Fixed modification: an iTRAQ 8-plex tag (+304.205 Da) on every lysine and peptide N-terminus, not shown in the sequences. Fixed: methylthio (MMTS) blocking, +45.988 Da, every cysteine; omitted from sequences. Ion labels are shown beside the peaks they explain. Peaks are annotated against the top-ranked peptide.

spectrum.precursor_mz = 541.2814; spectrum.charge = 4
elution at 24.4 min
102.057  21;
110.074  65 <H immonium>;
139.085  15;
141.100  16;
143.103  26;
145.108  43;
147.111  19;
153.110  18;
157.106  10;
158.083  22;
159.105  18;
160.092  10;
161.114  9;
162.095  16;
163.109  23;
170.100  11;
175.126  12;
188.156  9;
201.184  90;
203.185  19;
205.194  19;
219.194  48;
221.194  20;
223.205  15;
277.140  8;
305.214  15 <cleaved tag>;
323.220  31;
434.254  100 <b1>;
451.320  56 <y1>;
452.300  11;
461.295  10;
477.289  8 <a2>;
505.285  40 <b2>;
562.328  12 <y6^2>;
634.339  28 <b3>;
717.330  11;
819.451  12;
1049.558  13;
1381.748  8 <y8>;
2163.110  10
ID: EAEM(ox)EEHREHIK
Confidence in the match: almost certain
Not ruled out: -
Modified residues: oxidation on M4

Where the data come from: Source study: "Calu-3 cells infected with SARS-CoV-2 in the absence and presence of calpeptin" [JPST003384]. Sample source (organism): Homo sapiens. Cell lysate proteins digested and fractionated (apparently cation exchange, CEX fractions); 85 min LC gradient on a TripleTOF 5600. Sample conditions: strain: Calu-3; material: cells. Enzyme: trypsin. MS/MS acquired on TripleTOF 5600.